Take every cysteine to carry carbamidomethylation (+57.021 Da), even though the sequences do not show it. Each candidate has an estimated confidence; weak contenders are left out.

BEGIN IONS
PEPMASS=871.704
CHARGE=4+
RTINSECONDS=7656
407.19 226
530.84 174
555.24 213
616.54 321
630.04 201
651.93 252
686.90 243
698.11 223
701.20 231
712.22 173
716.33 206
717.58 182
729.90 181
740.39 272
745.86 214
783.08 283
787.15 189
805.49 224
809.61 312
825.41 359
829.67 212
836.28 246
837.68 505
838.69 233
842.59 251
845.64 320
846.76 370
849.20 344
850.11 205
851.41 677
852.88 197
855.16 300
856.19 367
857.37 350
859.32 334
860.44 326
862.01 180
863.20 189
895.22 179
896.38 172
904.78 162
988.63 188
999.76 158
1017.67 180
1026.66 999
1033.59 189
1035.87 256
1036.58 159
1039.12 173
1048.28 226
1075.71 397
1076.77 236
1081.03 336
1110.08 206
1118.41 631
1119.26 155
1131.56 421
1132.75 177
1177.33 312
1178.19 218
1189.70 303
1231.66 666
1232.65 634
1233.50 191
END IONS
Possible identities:
1. VLQAQTAFSANPANPAILSEASAPISQDGNLYPK (probable, 90%)
Modifications: none | Chemical formula: C154H243N41O51 | Monoisotopic mass: 3482.7682 Da | Share of listed intensity explained: 22% | Backbone bonds with an ion: 9 of 33
Annotated peaks: {"407.19": "y(3)", "651.93": "y(12)^2", "712.22": "b(7)", "859.32": "b(8)", "904.78": "b(18)^2", "1017.67": "b(10)", "1039.12": "b(21)-H2O^2", "1048.28": "b(21)^2", "1131.56": "b(11)", "1132.75": "b(11) 13C", "1177.33": "y(23)^2", "1231.66": "y(11)", "1232.65": "y(11) 13C"}

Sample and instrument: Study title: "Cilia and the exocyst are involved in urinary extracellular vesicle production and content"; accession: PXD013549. Organism: Canis lupus familiaris. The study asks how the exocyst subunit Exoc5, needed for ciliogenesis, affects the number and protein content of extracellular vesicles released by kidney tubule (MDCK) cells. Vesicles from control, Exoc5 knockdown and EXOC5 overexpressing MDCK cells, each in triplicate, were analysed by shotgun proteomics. EVs from conditioned medium isolated by differential ultracentrifugation (143,000 x g); reduced, alkylated, trypsin-digested with deoxycholate, Strata-X cleanup; nano-LC C18 5–50% acetonitrile gradient on Orbitrap Elite. Recorded for this sample: strain: MDCK; material: extracellular vesicles from conditioned medium; medium: MEM with 5% exosome-depleted FBS; extract: ultracentrifugation pellet, tryptic digest. The protease here was trypsin. These spectra were measured on LTQ Orbitrap Elite. Low-resolution MS/MS; allow 0.5 m/z on fragment masses.